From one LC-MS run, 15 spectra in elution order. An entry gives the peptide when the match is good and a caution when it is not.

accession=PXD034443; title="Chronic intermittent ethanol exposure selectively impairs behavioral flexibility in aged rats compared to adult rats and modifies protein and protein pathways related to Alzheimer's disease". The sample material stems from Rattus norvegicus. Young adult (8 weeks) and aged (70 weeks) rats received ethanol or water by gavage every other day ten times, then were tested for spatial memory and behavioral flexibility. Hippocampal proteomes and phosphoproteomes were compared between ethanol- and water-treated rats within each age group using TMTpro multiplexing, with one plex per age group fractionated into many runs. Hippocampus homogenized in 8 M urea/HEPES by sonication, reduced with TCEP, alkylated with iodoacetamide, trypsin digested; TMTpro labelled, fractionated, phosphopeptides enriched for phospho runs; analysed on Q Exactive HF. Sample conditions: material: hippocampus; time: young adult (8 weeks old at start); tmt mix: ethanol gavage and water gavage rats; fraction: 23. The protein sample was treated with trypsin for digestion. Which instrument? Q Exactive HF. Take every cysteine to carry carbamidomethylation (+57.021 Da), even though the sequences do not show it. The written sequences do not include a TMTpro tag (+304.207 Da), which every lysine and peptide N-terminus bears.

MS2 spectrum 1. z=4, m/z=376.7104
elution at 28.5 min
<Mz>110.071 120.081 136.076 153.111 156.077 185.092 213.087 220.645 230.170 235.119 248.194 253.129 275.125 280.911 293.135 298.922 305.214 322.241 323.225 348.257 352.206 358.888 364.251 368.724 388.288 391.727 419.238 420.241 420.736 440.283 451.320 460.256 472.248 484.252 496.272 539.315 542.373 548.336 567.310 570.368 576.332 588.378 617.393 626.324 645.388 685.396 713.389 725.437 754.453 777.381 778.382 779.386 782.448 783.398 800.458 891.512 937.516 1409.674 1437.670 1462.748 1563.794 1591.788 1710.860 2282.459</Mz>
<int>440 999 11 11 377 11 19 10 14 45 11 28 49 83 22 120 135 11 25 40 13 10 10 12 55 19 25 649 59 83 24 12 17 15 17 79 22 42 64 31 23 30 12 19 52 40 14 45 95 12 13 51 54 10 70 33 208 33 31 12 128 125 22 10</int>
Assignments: 156.077 y1 +H, 293.135 y2 +H, 725.437 y3 +K, 420.736 y4^2 +D, 937.516 y5 +P, 420.241 b1 +D, 567.310 b2 +F, 779.386 b4 +PD, 275.125 y2-H2O, 460.256 y5-H2O^2, 539.315 a2, 185.092 internal PD-CO, 213.087 internal PD, 542.373 internal KH-CO, 548.336 internal DK, 570.368 internal KH, 645.388 internal PDK, 685.396 internal DKH, 782.448 internal PDKH, 110.071 immonium H, 120.081 immonium F, 305.214 whole tag
Best candidate: DFPDKHH 99%
Modified residues: only the fixed ones

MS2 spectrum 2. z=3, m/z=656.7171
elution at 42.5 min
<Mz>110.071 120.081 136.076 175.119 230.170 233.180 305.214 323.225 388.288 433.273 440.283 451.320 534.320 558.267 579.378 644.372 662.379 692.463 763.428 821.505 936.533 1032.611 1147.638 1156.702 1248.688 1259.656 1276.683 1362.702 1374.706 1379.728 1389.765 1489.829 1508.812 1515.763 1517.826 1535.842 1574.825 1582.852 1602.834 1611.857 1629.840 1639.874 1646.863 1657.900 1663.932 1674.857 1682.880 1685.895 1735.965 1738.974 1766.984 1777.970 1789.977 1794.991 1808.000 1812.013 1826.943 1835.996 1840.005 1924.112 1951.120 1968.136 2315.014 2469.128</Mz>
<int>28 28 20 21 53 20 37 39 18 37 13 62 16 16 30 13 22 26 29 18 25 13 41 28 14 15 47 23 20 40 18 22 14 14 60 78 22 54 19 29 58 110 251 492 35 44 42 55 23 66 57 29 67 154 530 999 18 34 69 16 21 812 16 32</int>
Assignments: 451.320 y1 +K, 579.378 y2 +Q, 692.463 y3 +L, 821.505 y4 +E, 936.533 y5 +D, 433.273 b1 +Q, 534.320 b2 +T, 662.379 b3 +Q, 763.428 b4 +T, 1032.611 b6 +LR, 1147.638 b7 +D, 1276.683 b8 +E, 1389.765 b9 +L, 1517.826 b10 +Q, 644.372 b3-H2O, 1259.656 b8-NH3, 1248.688 a8, 1489.829 a10, 1968.136 parent, 305.214 whole tag
Best candidate: QTQTLRDELQK 90%
Modified residues: only the fixed ones

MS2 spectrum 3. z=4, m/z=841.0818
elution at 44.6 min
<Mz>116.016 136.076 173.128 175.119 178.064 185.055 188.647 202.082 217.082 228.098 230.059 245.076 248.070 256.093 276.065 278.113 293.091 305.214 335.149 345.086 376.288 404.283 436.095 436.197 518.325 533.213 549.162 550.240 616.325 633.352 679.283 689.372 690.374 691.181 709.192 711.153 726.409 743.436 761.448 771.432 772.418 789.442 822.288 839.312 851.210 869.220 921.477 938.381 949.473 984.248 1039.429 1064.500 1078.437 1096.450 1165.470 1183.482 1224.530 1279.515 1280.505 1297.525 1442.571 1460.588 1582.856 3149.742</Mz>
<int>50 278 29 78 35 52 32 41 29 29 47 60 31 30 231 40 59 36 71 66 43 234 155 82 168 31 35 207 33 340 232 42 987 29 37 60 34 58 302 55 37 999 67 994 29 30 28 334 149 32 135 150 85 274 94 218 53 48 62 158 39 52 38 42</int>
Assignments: 175.119 y1 +R, 335.149 y2 +C, 436.197 y3 +T, 550.240 y4 +N, 679.283 y5 +E, 839.312 y6 +C, 938.381 y7 +V, 1039.429 y8 +T, 1096.450 y9 +G, 1183.482 y10 +S, 1297.525 y11 +N, 1460.588 y12 +Y, 404.283 b1 +V, 518.325 b2 +N, 633.352 b3 +D, 690.374 b4 +G, 789.442 b5 +V, 949.473 b6 +C, 1064.500 b7 +D, 1224.530 b8 +C, 533.213 y4-NH3, 822.288 y6-NH3, 1078.437 y9-H2O, 1165.470 y10-H2O, 1279.515 y11-H2O, 1280.505 y11-NH3, 1442.571 y12-H2O, 616.325 b3-NH3, 771.432 b5-H2O, 772.418 b5-NH3, 376.288 a1, 761.448 a5, 921.477 a6, 202.082 internal NS, 217.082 internal TD, 245.076 internal DE, 248.070 internal CD-CO, 276.065 internal CD, 278.113 internal YN, 436.095 internal CDC, 136.076 immonium Y, 305.214 whole tag
Best candidate: VNDGVCDCCDGTDEYNSGTVCENTCR 99%
Modified residues: only the fixed ones

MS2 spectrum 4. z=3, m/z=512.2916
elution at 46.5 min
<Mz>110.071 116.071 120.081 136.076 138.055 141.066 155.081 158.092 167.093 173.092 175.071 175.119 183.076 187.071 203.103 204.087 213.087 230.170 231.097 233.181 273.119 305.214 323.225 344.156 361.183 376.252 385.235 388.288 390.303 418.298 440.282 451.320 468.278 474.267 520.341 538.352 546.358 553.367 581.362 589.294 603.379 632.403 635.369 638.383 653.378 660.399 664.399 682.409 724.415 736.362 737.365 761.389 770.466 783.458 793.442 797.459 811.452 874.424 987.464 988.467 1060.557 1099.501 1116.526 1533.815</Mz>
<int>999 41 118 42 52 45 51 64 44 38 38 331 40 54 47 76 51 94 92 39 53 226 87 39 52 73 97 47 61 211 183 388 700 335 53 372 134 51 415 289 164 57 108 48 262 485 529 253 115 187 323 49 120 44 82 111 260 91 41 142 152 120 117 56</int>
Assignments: 451.320 y1 +K, 538.352 y2 +S, 653.378 y3 +D, 724.415 y4 +A, 468.278 b1 +Y, 581.362 b2 +I, 682.409 b3 +T, 811.452 b4 +E, 520.341 y2-H2O, 635.369 y3-H2O, 664.399 b3-H2O, 793.442 b4-H2O, 440.282 a1, 553.367 a2, 783.458 a4, 136.076 immonium Y, 305.214 whole tag
Best candidate: YITEADSK 99%
Modified residues: only the fixed ones
Another precursor seems to contribute: LQGGHFDLADR, charge 3, m/z 511.61; its peaks: 175.119 y1, 361.183 y3, 474.267 y4, 546.358 b2, 589.294 y5, 603.379 b3, 660.399 b4, 736.362 y6, 797.459 b5, 987.464 y9

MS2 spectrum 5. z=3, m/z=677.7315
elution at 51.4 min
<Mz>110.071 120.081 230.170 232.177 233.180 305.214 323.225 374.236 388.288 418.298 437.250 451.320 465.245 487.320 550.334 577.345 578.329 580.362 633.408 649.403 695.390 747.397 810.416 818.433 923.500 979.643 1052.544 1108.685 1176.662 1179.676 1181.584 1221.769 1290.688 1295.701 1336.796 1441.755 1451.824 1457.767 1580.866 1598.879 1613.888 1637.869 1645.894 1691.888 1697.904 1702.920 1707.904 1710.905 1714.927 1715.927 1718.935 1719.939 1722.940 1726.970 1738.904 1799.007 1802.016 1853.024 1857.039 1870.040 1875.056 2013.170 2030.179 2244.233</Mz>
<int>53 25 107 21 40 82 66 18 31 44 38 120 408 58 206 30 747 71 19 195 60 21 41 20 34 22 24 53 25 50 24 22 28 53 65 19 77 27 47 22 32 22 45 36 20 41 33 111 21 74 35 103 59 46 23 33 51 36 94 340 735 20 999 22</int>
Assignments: 451.320 y1 +K, 580.362 y2 +E, 695.390 y3 +D, 810.416 y4 +D, 923.500 y5 +L, 1052.544 y6 +E, 1181.584 y7 +E, 1613.888 y8 +K, 418.298 b1 +L, 979.643 b3 +KE, 1108.685 b4 +E, 1221.769 b5 +L, 1336.796 b6 +D, 1451.824 b7 +D, 1580.866 b8 +E, 305.214 whole tag
Best candidate: LKEELDDEK 90%
Modified residues: only the fixed ones

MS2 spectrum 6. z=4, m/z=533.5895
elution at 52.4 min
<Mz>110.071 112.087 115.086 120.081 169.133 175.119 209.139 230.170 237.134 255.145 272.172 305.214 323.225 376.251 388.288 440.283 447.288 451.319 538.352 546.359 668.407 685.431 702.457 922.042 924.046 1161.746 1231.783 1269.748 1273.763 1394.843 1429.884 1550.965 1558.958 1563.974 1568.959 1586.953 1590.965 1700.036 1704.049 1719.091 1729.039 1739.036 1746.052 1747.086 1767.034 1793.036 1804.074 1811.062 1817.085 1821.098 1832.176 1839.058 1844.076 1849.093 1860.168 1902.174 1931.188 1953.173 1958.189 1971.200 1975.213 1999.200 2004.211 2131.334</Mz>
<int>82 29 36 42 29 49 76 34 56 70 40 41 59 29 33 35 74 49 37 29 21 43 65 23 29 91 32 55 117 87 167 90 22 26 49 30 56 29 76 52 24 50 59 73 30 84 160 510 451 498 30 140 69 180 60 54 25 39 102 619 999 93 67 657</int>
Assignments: 175.119 y1 +R, 272.172 y2 +P, 1231.783 y8, 1429.884 y10 +PT, 376.251 b1 +A, 447.288 b2 +A, 546.359 b3 +V, 702.457 b4 +R, 1550.965 b9, 1747.086 b11 +PV, 1860.168 b12 +L, 255.145 y2-NH3, 1568.959 y11-NH3, 685.431 b4-NH3, 1719.091 a11, 1832.176 a12, 2131.334 parent, 112.087 immonium R-NH3, 120.081 immonium F, 305.214 whole tag
Best candidate: AAVRPTAFKPVLPR 90%
Modified residues: only the fixed ones

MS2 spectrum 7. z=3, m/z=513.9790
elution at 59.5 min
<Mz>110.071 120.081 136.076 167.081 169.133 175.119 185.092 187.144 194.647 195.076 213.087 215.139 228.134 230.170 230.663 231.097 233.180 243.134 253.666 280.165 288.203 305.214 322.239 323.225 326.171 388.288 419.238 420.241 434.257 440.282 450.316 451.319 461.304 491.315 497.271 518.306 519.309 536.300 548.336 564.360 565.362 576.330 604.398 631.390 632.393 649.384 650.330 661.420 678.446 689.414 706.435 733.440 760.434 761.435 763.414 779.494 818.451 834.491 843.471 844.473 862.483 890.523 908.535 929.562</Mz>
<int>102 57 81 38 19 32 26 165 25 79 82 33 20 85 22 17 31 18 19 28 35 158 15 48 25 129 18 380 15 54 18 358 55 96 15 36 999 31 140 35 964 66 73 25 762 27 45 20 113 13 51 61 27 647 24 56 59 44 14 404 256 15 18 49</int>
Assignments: 451.319 y1 +K, 565.362 y2 +N, 678.446 y3 +I, 779.494 y4 +T, 908.535 y5 +E, 420.241 b1 +D, 519.309 b2 +V, 632.393 b3 +I, 761.435 b4 +E, 862.483 b5 +T, 548.336 y2-NH3, 661.420 y3-NH3, 890.523 y5-H2O, 844.473 b5-H2O, 491.315 a2, 604.398 a3, 733.440 a4, 834.491 a5, 187.144 internal TI-CO, 213.087 internal ET-H2O, 215.139 internal TI, 228.134 internal IN, 231.097 internal ET, 243.134 internal IE, 305.214 whole tag
Best candidate: DVIETINK 99%
Modified residues: only the fixed ones

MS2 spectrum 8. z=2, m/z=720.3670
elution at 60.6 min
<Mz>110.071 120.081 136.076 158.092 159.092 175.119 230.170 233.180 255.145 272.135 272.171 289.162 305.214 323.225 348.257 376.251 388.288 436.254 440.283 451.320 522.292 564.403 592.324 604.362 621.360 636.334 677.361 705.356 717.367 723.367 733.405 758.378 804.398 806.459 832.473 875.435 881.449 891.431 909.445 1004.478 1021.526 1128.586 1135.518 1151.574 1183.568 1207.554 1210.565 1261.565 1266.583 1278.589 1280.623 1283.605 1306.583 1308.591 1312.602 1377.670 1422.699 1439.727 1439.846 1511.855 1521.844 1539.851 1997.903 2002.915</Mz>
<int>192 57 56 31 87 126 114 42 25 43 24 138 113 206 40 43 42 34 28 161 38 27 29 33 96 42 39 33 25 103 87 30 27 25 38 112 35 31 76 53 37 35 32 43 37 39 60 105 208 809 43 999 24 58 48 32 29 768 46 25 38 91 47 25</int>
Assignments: 175.119 y1 +R, 289.162 y2 +N, 717.367 y5 +WLE, 804.398 y6 +S, 875.435 y7 +A, 1004.478 y8 +E, 436.254 b1 +M, 636.334 b3 +EA, 723.367 b4 +S, 909.445 b5 +W, 1151.574 b7 +LE, 158.092 y1-NH3, 272.135 y2-NH3, 705.356 b4-H2O, 891.431 b5-H2O, 881.449 a5, 1439.727 parent, 159.092 immonium W, 305.214 whole tag
Best candidate: MEASWLENR 99%
Modified residues: only the fixed ones

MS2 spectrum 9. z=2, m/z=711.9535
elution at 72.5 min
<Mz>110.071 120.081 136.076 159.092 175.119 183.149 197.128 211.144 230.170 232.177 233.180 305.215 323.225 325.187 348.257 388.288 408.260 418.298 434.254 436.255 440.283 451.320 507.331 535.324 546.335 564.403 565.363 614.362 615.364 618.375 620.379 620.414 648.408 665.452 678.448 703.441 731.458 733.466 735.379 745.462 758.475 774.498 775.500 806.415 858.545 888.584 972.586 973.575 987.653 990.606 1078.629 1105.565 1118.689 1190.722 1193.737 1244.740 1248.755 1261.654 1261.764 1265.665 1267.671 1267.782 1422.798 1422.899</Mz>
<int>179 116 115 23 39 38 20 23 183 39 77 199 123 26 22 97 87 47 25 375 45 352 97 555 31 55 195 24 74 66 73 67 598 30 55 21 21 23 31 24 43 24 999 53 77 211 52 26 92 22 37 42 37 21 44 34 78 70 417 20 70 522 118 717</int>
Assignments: 451.320 y1 +K, 565.363 y2 +N, 678.448 y3 +L, 775.500 y4 +P, 888.584 y5 +L, 987.653 y6 +V, 436.255 b1 +M, 535.324 b2 +V, 648.408 b3 +L, 745.462 b4 +P, 858.545 b5 +L, 972.586 b6 +N, 758.475 y4-NH3, 408.260 a1, 507.331 a2, 620.414 a3, 703.441 parent-NH3^2, 1422.899 parent, 183.149 internal LP-CO, 211.144 internal LP, 325.187 internal PLN, 305.215 whole tag
Best candidate: MVLPLNK 75%; else something unlisted 25%

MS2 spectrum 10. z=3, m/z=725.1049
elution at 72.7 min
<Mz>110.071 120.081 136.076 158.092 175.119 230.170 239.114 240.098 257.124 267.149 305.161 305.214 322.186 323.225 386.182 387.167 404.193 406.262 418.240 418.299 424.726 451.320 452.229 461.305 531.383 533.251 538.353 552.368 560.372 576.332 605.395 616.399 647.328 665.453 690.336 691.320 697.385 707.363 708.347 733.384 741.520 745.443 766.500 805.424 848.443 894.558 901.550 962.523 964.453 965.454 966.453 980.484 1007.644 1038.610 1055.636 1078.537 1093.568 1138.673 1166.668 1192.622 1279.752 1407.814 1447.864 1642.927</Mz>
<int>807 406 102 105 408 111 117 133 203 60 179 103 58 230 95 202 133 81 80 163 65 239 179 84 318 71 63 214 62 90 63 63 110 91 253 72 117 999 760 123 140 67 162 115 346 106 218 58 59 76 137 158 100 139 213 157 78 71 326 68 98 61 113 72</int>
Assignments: 451.320 y1 +K, 552.368 y2 +T, 665.453 y3 +I, 766.500 y4 +T, 894.558 y5 +Q, 1007.644 y6 +L, 1642.927 y11, 418.299 b1 +L, 531.383 b2 +I, 741.520 b4 +PL, 901.550 b5 +C, 1038.610 b6 +H, 1166.668 b7 +Q, 1279.752 b8 +L, 1407.814 b9 +Q, 1138.673 a7, 110.071 immonium H, 305.214 whole tag
Best candidate: LIPLCHQLQTITK 99%
Modified residues: only the fixed ones
Another precursor seems to contribute: GVDSQGMLLCASVEGVSR, charge 3, m/z 723.70; its peaks: 175.119 y1, 418.240 y4, 461.305 b2, 576.332 b3, 733.384 y7, 848.443 b6, 964.453 y9

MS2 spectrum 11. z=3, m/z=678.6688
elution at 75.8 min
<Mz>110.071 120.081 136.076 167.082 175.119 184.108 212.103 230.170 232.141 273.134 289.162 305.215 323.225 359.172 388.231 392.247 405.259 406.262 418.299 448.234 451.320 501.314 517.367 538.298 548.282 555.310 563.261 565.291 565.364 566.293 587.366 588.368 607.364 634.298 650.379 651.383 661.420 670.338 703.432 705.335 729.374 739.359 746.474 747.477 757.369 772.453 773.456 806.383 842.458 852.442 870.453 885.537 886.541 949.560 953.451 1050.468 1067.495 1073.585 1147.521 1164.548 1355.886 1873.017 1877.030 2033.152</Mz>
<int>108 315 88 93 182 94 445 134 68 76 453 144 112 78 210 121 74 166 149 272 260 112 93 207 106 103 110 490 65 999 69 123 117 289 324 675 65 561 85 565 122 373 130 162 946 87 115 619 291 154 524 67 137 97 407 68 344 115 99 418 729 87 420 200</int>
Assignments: 175.119 y1 +R, 448.234 y3 +CL, 563.261 y4 +D, 634.298 y5 +A, 705.335 y6 +A, 806.383 y7 +T, 953.451 y8 +F, 1067.495 y9 +N, 1164.548 y10 +P, 392.247 b1 +S, 555.310 b2 +Y, 670.338 b3 +D, 757.369 b4 +S, 870.453 b5 +L, 1050.468 y9-NH3, 1147.521 y10-NH3, 739.359 b4-H2O, 852.442 b5-H2O, 729.374 a4, 842.458 a5, 184.108 internal PN-CO, 212.103 internal PN, 359.172 internal PNF, 120.081 immonium F, 136.076 immonium Y, 305.215 whole tag
Best candidate: SYDSLPNFTAADCLR 99%
Modified residues: only the fixed ones

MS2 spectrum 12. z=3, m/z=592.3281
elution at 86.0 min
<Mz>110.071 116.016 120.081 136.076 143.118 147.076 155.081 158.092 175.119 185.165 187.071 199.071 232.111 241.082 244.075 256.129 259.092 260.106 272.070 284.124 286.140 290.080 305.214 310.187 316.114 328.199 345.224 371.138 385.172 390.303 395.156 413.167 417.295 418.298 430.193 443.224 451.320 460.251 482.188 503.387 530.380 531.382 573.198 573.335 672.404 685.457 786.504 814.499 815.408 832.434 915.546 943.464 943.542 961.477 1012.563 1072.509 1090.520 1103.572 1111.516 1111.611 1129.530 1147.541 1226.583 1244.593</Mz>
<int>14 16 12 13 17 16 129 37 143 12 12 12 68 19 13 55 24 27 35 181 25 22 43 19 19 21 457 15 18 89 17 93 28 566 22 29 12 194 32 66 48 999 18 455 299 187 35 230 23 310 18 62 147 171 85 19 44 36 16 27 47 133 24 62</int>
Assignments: 175.119 y1 +R, 345.224 y3 +GL, 460.251 y4 +D, 573.335 y5 +L, 672.404 y6 +V, 832.434 y7 +C, 961.477 y8 +E, 1090.520 y9 +E, 1147.541 y10 +G, 1244.593 y11 +P, 418.298 b1 +L, 531.382 b2 +L, 685.457 b4 +PG, 814.499 b5 +E, 943.542 b6 +E, 1103.572 b7 +C, 158.092 y1-NH3, 328.199 y3-NH3, 443.224 y4-NH3, 815.408 y7-NH3, 943.464 y8-H2O, 1072.509 y9-H2O, 1129.530 y10-H2O, 1226.583 y11-H2O, 390.303 a1, 503.387 a2, 786.504 a5, 915.546 a6, 155.081 internal PG, 187.071 internal GE, 232.111 internal CV-CO, 241.082 internal EE-H2O, 259.092 internal EE, 260.106 internal CV, 272.070 internal EC-H2O, 284.124 internal PGE, 286.140 internal LDG, 290.080 internal EC, 316.114 internal GEE, 413.167 internal PGEE, 573.198 internal PGEEC, 305.214 whole tag
Best candidate: LLPGEECVLDGLR 99%
Modified residues: only the fixed ones

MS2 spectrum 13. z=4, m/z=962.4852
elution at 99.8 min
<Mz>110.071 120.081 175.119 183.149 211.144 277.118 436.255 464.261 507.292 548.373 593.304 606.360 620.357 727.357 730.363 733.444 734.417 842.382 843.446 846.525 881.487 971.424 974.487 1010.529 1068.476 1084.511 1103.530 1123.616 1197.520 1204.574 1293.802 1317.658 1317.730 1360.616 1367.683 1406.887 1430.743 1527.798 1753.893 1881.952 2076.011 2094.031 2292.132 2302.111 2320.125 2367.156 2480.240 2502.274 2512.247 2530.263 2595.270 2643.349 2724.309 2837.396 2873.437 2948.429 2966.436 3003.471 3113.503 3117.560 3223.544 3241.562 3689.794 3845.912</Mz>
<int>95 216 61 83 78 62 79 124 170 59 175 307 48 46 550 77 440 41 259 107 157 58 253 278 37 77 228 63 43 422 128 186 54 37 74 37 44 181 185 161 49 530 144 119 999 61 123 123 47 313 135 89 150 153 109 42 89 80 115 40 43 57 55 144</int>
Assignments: 175.119 y1 +R, 464.261 y4 +AAF, 593.304 y5 +E, 730.363 y6 +H, 843.446 y7 +I, 974.487 y8 +M, 1103.530 y9 +E, 1204.574 y10 +T, 1317.658 y11 +L, 1430.743 y12 +L, 1527.798 y13 +P, 1753.893 y15 +PE, 2367.156 y20, 2480.240 y21 +L, 2595.270 y22 +D, 2724.309 y23 +E, 2837.396 y24 +L, 2966.436 y25 +E, 3113.503 y26 +F, 3241.562 y27 +Q, 436.255 b1 +M, 507.292 b2 +A, 606.360 b3 +V, 734.417 b4 +Q, 881.487 b5 +F, 1010.529 b6 +E, 1123.616 b7 +L, 1367.683 b9 +ED, 1881.952 b13, 2094.031 b15 +PD, 2320.125 b17 +PE, 2530.263 b19 +PL, 2643.349 b20 +L, 2873.437 b22 +TE, 3117.560 b24 +MI, 2948.429 y25-H2O, 3223.544 y27-H2O, 2076.011 b15-H2O, 2302.111 b17-H2O, 2512.247 b19-H2O, 2292.132 a17, 2502.274 a19, 183.149 internal PL-CO, 211.144 internal PL, 277.118 internal FE, 110.071 immonium H, 120.081 immonium F
Best candidate: MAVQFELEDLNMRPDPEPLLTEMIHEAAFR 99%
Modified residues: only the fixed ones

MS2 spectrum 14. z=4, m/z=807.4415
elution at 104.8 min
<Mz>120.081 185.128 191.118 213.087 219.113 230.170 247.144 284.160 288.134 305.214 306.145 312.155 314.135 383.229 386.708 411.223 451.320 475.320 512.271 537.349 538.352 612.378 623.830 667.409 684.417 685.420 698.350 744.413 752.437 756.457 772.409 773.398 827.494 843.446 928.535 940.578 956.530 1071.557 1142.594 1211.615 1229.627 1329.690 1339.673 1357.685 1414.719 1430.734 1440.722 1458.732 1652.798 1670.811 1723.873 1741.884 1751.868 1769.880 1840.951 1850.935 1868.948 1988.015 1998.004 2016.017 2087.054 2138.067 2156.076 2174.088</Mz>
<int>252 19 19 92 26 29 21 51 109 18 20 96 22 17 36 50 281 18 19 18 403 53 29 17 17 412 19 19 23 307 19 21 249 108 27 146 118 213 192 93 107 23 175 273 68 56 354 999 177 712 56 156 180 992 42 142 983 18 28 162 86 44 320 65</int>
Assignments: 451.320 y1 +K, 538.352 y2 +S, 685.420 y3 +F, 756.457 y4 +A, 827.494 y5 +A, 940.578 y6 +L, 475.320 b2 +GI, 612.378 b3 +H, 772.409 b4 +C, 386.708 b4^2, 843.446 b5 +A, 956.530 b6 +I, 1071.557 b7 +D, 1142.594 b8 +A, 1229.627 b9 +S, 1357.685 b10 +Q, 1458.732 b11 +T, 1670.811 b13 +PD, 1769.880 b14 +V, 1868.948 b15 +V, 2016.017 b16 +F, 2087.054 b17 +A, 2174.088 b18 +S, 667.409 y3-H2O, 1211.615 b9-H2O, 1339.673 b10-H2O, 1440.722 b11-H2O, 1652.798 b13-H2O, 1751.868 b14-H2O, 1850.935 b15-H2O, 1998.004 b16-H2O, 2156.076 b18-H2O, 744.413 a4, 928.535 a6, 1329.690 a10, 1430.734 a11, 1741.884 a14, 1840.951 a15, 1988.015 a16, 185.128 internal AI, 191.118 internal FA-CO, 213.087 internal PD, 219.113 internal FA, 247.144 internal VF, 288.134 internal FAS-H2O, 306.145 internal FAS, 312.155 internal PDV, 314.135 internal TPD, 411.223 internal PDVV, 120.081 immonium F, 305.214 whole tag
Best candidate: GIHCAIDASQTPDVVFASILAAFSK 99%
Modified residues: only the fixed ones

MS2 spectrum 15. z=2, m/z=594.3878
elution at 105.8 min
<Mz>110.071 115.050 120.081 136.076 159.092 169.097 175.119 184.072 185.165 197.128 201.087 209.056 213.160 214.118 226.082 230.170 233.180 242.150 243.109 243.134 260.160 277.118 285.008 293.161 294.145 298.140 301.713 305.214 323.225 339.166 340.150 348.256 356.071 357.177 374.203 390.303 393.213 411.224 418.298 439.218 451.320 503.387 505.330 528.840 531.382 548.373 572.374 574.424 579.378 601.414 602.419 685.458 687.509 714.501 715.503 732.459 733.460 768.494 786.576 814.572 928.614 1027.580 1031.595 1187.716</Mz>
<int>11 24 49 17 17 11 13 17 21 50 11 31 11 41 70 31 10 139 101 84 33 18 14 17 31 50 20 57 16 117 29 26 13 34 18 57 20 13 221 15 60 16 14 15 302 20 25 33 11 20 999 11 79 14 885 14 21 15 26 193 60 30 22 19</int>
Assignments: 260.160 y2 +QL, 374.203 y3 +N, 418.298 b1 +L, 531.382 b2 +L, 602.419 b3 +A, 715.503 b4 +L, 814.572 b5 +V, 928.614 b6 +N, 242.150 y2-H2O, 243.134 y2-NH3, 357.177 y3-NH3, 390.303 a1, 503.387 a2, 574.424 a3, 687.509 a4, 786.576 a5, 185.165 internal LV-CO, 213.160 internal LV, 214.118 internal VN, 243.109 internal NQ, 305.214 whole tag
Best candidate: LLALVNQL 99%
Modified residues: only the fixed ones